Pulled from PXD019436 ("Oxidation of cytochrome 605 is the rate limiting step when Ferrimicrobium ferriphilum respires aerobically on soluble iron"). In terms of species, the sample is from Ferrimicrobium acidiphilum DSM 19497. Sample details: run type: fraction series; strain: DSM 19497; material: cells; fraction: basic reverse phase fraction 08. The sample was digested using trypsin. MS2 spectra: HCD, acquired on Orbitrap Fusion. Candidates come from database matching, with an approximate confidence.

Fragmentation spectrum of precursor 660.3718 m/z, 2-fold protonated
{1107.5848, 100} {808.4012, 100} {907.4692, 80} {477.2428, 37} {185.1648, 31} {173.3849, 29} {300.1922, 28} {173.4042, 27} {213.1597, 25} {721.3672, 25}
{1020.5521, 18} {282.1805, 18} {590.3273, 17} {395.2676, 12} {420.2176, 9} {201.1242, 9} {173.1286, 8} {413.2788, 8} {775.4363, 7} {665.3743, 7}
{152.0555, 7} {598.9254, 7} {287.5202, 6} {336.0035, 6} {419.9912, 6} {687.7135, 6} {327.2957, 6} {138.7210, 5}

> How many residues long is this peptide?
Residue count: 13.

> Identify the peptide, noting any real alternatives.
- VLSIVSMLGSTGR - confident, 99%

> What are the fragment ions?
173.1286 (internal LS-28); 185.1648 (a2); 201.1242 (internal LS); 213.1597 (b2); 282.1805 (b3-18); 300.1922 (b3); 395.2676 (b4-18); 413.2788 (b4); 420.2176 (y4); 477.2428 (y5); 590.3273 (y6); 721.3672 (y7); 808.4012 (y8); 907.4692 (y9); 1020.5521 (y10); 1107.5848 (y11)

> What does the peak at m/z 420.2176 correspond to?
The peak at m/z 420.2176 is assigned to y4, which represents the last 4 residues (STGR), charge 1+.

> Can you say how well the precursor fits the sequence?
m/z calculated: 660.3712. Resulting error: +0.9 ppm.